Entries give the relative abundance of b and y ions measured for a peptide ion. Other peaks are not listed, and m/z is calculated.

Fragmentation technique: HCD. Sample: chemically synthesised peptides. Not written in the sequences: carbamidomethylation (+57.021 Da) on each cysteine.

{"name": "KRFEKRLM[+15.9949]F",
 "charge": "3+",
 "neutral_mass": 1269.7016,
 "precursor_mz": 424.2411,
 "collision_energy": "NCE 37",
 "mz": [166.09,281.16,285.20,313.12,345.21,355.70,423.26,432.27,479.80,553.32,561.31,571.81,582.31,689.41,710.40,986.51],
 "intensity": [999,28,172,77,128,30,901,115,320,172,585,38,140,164,63,26],
 "label": ["y1","b4^2+","b2","y2","b5^2+","y5^2+","b6^2+","b3","b7^2+","b8^2+","b4","y8^2+","y4","b5","y5","y7"]}

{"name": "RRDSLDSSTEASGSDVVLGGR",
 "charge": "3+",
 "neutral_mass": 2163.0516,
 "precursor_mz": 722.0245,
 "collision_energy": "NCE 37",
 "mz": [157.11,175.12,214.62,258.14,289.16,314.68,372.19,402.25,459.23,501.31,574.27,600.38,609.79,653.31,681.82,715.41,743.38,782.85,802.44,832.38,859.46,946.50,1004.48,1017.53,1146.57,1247.62,1421.69],
 "intensity": [52,333,271,75,175,57,999,163,53,181,369,332,121,61,58,115,73,306,145,70,206,400,64,280,91,75,133],
 "label": ["b2^2+","y1","b3^2+","b4^2+","y3","b5^2+","b6^2+","y4","b8^2+","y5","b10^2+","y6","b11^2+","b12^2+","b13^2+","y7","b6","b15^2+","y8","b16^2+","y9","y10","y20^2+","y11","y12","y13","y15"]}

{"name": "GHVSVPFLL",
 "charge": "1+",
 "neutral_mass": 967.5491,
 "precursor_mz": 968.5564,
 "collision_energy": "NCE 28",
 "mz": [195.09,294.16,381.19,480.26,489.31,588.38,724.38,837.46],
 "intensity": [491,826,607,999,743,116,137,287],
 "label": ["b2","b3","b4","b5","y4","y5","b7","b8"]}